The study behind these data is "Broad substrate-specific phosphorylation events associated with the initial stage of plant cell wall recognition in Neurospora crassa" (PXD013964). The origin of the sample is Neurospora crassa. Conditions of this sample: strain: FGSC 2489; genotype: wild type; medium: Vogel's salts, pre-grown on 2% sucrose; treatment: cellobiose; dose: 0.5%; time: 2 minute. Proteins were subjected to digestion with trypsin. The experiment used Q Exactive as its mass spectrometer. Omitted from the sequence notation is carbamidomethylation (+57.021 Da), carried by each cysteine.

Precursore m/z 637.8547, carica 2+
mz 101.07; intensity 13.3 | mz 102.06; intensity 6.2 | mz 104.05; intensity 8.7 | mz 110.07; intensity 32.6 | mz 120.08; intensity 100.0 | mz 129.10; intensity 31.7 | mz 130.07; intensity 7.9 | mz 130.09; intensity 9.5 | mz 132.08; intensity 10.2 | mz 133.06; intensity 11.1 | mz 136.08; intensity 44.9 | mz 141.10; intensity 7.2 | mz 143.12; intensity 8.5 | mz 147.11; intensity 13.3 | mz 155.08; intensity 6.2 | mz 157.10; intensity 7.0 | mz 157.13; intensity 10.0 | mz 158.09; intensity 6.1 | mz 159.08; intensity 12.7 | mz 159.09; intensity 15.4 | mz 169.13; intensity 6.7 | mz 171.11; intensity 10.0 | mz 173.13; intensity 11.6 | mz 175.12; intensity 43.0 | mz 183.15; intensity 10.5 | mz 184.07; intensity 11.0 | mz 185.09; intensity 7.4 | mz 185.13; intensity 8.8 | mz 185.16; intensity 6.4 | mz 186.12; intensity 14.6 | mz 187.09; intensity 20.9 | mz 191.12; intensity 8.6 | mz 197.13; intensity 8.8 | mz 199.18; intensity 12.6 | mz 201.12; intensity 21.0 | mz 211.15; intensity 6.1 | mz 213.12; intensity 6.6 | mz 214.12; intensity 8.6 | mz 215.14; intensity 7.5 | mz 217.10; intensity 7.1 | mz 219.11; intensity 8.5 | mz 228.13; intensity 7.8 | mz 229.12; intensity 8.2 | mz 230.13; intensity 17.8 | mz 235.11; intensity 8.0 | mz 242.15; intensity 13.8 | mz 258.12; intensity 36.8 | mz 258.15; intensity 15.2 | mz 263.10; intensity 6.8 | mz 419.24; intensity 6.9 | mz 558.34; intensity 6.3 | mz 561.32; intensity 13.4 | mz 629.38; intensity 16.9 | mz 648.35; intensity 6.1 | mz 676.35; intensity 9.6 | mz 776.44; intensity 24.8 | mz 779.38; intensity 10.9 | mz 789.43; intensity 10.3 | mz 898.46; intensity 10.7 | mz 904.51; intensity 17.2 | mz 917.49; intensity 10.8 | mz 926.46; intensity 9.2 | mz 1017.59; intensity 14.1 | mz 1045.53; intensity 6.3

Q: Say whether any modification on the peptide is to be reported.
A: Nope.

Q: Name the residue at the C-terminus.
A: R, arginine.

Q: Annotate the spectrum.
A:
175.12,y1
558.34,y5
629.38,y6
776.44,y7
904.51,y8
1017.59,y9
258.12,b2
158.09,y1-NH3
230.13,a2
101.07,Imm-Q
120.08,Imm-F
159.09,Imm-W

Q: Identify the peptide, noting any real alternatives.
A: AWLQFAVNAVR [confident, 99%]

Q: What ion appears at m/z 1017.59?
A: What appears at m/z 1017.59 is y9, namely the last 9 residues (LQFAVNAVR), charge 1+.

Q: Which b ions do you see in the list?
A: b2.